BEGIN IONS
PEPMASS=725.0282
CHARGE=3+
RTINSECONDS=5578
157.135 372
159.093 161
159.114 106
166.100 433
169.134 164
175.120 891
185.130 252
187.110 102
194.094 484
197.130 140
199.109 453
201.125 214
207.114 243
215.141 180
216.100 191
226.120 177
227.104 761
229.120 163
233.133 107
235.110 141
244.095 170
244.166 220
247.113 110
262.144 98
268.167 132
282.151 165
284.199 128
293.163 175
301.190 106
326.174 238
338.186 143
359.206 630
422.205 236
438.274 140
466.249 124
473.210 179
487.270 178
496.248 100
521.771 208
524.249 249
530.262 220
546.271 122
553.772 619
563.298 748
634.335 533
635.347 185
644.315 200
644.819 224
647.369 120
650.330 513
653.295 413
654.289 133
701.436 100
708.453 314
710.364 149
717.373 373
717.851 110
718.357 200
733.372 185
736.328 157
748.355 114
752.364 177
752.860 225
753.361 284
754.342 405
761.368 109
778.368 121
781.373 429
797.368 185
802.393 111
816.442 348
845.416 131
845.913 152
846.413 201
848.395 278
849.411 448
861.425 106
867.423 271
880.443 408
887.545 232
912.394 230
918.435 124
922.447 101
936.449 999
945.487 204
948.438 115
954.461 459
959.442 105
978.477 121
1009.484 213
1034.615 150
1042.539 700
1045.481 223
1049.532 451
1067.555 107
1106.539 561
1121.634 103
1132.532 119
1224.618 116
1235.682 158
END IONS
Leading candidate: TGEVHETISIPEVM(ox)FQPSR [high, 99%]
Modifications: oxidation on M14
Molecular formula: C94H149N25O32S
Precursor error: +4.9 ppm
Bond coverage: 13 of 18
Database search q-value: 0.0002
Protein's organism: Bombyx mori
Neutral mass: 2172.063 Da
Peak assignments:
- 936.449: b9-H2O
- 175.120: y1
- 1042.539: y9-CH4SO
- 359.206: y3
- 553.772: y9²⁺
- 1106.539: y9
- 634.335: y5
- 954.461: b9
- 1049.532: b10-H2O
- 849.411: b8-H2O
- 781.373: y6
- 653.295: b6
- 880.443: y7
- 754.342: b7
- 717.373: y6-CH4SO
- 816.442: y7-CH4SO
- 867.423: b8
- 524.249: b5
- 326.174: internal PEV
- 1009.484: y8
- 521.771: y9-CH4SO²⁺
- 945.487: y8-CH4SO
- 473.210: internal PEVM(ox)
- 487.270: y4
- 736.328: b7-H2O
- 761.368: b14-H2O²⁺
- 1067.555: b10

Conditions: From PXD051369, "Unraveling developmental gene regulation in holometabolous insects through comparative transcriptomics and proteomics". Sampled organism(s): Bombyx mori. Sample details: material: whole animal; time: egg, freshly laid (white); stage: egg. The proteins had been digested by trypsin. For these measurements the instrument was Orbitrap Exploris 480 and fragmentation was done by HCD.